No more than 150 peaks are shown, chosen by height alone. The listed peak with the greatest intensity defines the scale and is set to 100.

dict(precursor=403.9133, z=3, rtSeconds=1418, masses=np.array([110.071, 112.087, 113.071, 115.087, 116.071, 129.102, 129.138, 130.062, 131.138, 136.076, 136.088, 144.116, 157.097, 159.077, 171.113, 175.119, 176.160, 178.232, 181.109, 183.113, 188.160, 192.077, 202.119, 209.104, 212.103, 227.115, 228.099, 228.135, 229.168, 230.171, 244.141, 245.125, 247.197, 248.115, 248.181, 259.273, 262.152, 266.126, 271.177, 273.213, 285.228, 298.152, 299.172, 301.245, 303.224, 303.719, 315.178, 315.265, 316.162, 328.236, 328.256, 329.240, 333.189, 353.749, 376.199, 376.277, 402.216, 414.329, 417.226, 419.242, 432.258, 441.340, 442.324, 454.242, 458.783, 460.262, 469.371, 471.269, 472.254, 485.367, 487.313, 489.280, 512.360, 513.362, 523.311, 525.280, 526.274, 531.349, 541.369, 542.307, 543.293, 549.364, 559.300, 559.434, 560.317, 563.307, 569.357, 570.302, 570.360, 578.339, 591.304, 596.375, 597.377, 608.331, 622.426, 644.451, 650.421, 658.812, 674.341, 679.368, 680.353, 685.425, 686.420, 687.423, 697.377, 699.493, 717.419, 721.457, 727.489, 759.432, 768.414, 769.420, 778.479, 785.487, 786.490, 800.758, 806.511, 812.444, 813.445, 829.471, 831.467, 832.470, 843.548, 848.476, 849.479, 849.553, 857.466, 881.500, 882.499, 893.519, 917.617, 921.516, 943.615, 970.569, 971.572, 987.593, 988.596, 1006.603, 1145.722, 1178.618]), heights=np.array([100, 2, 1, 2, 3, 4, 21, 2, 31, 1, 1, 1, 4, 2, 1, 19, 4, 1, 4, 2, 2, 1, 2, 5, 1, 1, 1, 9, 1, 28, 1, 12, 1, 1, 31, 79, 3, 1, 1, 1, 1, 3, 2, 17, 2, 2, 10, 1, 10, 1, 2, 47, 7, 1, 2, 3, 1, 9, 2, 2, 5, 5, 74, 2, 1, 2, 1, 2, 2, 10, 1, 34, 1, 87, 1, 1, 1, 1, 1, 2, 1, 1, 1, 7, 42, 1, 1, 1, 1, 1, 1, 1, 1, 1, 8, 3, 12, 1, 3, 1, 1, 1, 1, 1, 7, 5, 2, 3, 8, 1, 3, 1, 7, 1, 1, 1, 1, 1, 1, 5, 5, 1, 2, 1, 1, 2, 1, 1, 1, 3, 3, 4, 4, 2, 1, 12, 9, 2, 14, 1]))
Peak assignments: 110.071 is immonium H; 112.087 is immonium R-NH3; 129.102 is int(GV-CO); 129.138 is tag reporter; 131.138 is tag reporter; 157.097 is int(GV); 159.077 is int(AS); 171.113 is int(VA); 175.119 is y1; 181.109 is int(AH-CO); 209.104 is int(AH); 228.135 is int(AGV); 230.171 is intact tag; 244.141 is y2-H2O; 245.125 is y2-NH3; 262.152 is y2; 266.126 is int(HAG); 299.172 is int(AGVA); 301.245 is a1; 315.178 is y3-H2O; 316.162 is y3-NH3; 329.240 is b1; 333.189 is y3; 376.199 is y8-NH3^2; 414.329 is a2; 432.258 is y4; 442.324 is b2; 471.269 is y5-H2O; 472.254 is y5-NH3; 485.367 is a3; 489.280 is y5; 513.362 is b3; 542.307 is y6-H2O; 543.293 is y6-NH3; 560.317 is y6; 622.426 is a4; 650.421 is b4; 679.368 is y7-H2O; 680.353 is y7-NH3; 697.377 is y7; 721.457 is b5; 768.414 is y8; 769.420 is y8 M+1; 778.479 is b6; 881.500 is y9; 882.499 is y9 M+1
Best candidate: (tmt)-VIAHAGVASR
Confidence: 0.99
Modifications: a TMT 6/10/11-plex tag on the N-terminus
Molecular formula: C50[13C]4H93N16[15N]O14
Calculated mass: 1208.7192 Da
Mass error: -1.0 ppm
Backbone bonds with an ion: 9 of 9
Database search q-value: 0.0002
Protein match: Ribosomal large subunit pseudouridine synthase B (rluB, P35159)
Residues: 7-16
Taxon: Bacillus subtilis

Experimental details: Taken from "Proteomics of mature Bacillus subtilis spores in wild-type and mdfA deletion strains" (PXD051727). The sample comes from Bacillus subtilis PY79. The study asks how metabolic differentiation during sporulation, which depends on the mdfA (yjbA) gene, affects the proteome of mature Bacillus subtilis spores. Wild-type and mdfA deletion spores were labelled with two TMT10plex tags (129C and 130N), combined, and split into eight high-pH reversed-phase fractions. Experimental condition: strain: PY79; material: mature spores; extract: high pH reversed-phase peptide fraction; fraction: 8. The proteins had been digested by trypsin. MS instrument: Orbitrap Fusion.